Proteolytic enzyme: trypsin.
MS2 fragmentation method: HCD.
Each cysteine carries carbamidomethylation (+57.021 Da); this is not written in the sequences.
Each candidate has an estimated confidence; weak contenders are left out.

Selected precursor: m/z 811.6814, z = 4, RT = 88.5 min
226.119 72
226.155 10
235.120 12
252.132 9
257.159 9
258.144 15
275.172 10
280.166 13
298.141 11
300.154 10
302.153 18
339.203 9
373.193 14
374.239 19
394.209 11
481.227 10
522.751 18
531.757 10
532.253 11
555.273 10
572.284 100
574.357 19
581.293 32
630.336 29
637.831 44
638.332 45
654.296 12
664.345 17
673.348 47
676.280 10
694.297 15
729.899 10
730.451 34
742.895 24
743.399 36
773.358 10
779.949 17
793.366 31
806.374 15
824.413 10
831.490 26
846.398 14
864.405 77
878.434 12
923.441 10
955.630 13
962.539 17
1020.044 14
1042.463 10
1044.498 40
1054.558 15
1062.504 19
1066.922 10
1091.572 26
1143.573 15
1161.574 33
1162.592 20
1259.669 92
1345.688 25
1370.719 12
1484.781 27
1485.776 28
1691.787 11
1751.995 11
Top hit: HPALCDVAPTVLAIMGLPQPAEMTGVSIVQK
Confidence: confident
PTMs: only the fixed ones | Precursor mass error: +3.1 ppm | Cleavages seen: 20 of 30 | Precursor neutral mass: 3242.696 Da | Stretches of unproven order: H1-P2, A3-D6, M15-L17, P18-Q19, G25-V26, S27-I28, Q30-K31
Peak annotations:
226.119  int. PQ
235.120  b2
257.159  y2-H2O
258.144  y2-NH3
275.172  y2
298.141  int. PAE
302.153  int. IMG
339.203  int. LPQ
373.193  int. AIMG
374.239  y3
394.209  int. PQPA
481.227  b9 2+
522.751  b10-H2O 2+
531.757  b10 2+
572.284  b11-H2O 2+
574.357  y5
581.293  b11 2+
630.336  y12 2+
637.831  b12 2+
638.332  b12 2+ isotope
654.296  int. PQPAEM
664.345  b13-H2O 2+
673.348  b13 2+
676.280  b6-H2O
694.297  b6
729.899  b14 2+
730.451  y7
742.895  y14 2+
743.399  y14 2+ isotope
793.366  b7
831.490  y8
846.398  b8-H2O
864.405  b8
962.539  y9
1044.498  b10-H2O
1062.504  b10
1091.572  y10
1143.573  b11-H2O
1161.574  b11
1162.592  y11
1259.669  y12
1345.688  b13
1370.719  y13-NH3
1484.781  y14
1485.776  y14 isotope